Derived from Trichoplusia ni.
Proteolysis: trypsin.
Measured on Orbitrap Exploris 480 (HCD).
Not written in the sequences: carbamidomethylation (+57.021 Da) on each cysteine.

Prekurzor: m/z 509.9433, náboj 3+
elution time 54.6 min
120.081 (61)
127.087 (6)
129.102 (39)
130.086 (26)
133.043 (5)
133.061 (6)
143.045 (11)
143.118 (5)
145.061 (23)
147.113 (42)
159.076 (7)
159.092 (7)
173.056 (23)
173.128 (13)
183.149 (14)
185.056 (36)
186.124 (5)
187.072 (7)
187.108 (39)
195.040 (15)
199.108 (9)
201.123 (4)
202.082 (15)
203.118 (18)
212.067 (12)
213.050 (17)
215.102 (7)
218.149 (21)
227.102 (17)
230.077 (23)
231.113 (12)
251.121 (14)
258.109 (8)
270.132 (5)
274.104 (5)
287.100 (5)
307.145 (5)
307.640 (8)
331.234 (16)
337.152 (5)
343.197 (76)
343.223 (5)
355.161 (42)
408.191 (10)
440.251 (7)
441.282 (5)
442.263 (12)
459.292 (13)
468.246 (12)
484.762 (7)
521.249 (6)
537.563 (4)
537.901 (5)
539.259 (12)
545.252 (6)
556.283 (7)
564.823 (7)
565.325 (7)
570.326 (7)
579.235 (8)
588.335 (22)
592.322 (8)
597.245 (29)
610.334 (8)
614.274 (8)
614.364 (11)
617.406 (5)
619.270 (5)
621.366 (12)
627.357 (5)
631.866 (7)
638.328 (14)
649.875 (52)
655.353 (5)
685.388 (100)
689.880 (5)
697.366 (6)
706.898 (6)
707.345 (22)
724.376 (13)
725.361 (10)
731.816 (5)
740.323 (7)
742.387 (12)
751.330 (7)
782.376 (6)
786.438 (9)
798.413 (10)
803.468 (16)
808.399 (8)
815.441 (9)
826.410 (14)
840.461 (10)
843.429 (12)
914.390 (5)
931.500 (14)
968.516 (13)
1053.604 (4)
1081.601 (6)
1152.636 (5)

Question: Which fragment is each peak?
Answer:
147.113	y1
218.149	y2
331.234	y3
459.292	y4
588.335	y5
685.388	y6
343.197	y6 2+
786.438	y7
564.823	y10 2+
621.366	y11 2+
649.875	y12 2+
706.898	y13 2+
230.077	b2
287.100	b3
556.283	b5
655.353	b6
742.387	b7
843.429	b8
129.102	y1-H2O
130.086	y1-NH3
201.123	y2-NH3
441.282	y4-H2O
442.263	y4-NH3
570.326	y5-H2O
212.067	b2-H2O
213.050	b2-NH3
539.259	b5-NH3
270.132	b5-NH3 2+
638.328	b6-NH3
724.376	b7-H2O
725.361	b7-NH3
826.410	b8-NH3
202.082	a2
627.357	a6
815.441	a8
187.108	VS internal
199.108	TP internal
227.102	PE internal
258.109	EQ internal
337.152	PEQ-H2O internal
355.161	PEQ internal
468.246	PEQL internal
565.325	y10 2+ isotope

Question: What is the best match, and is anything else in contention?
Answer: DNGIRVSTPEQLAK
Est. probability: 0.99
Runners-up: nothing close

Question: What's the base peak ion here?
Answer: The signal at m/z 685.388 is annotated y6: the last 6 residues (PEQLAK), charge 1+.